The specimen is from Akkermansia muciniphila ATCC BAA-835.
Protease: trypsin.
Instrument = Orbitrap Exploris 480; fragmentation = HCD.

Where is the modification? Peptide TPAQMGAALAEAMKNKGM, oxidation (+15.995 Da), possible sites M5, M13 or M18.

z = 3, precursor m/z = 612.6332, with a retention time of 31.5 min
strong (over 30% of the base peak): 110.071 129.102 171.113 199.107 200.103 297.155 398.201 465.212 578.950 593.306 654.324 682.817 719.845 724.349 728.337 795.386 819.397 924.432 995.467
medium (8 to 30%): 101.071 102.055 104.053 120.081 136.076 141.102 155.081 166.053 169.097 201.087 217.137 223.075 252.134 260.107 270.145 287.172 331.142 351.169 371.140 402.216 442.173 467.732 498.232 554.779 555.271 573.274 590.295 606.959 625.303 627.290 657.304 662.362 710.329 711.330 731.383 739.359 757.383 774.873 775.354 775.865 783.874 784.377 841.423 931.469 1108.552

Take y5(2+) at 297.155, y4 at 465.212 and y5 at 593.306: this evidence fits M18 and not M13. The modification must be on M18, not on M5, to fit y13(2+) at 654.324, y7 at 795.386 and y9 at 995.467. Site = M18; peptide = TPAQMGAALAEAMKNKGM(ox).

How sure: 0.99
Assignments:
995.467  y9
654.324  y13(2+)
795.386  y7
199.107  b2
719.845  y14(2+)
398.201  b4
171.113  a2
593.306  y5
728.337  b8
724.349  y6
924.432  y8
297.155  y5(2+)
578.950  y17(3+)
200.103  int AQ
465.212  y4
819.397  y16(2+)
775.354  y15-NH3(2+)
841.423  b9
102.055  E immonium
784.377  y15(2+)+i
270.145  b3
498.232  y9(2+)
169.097  int PA
783.874  y15(2+)
104.053  M immonium
141.102  int PA-CO
554.779  y10(2+)
1108.552  y10
201.087  int AE
351.169  y3
590.295  y11(2+)
287.172  y3-CH4SO
166.053  y1
711.330  y14-NH3(2+)
101.071  Q immonium
710.329  b8-H2O
657.304  b7
931.469  y9-CH4SO
223.075  y2
252.134  b3-H2O
331.142  int AQM
774.873  y15-H2O(2+)
731.383  y7-CH4SO
260.107  int QM
606.959  p-NH3(3+)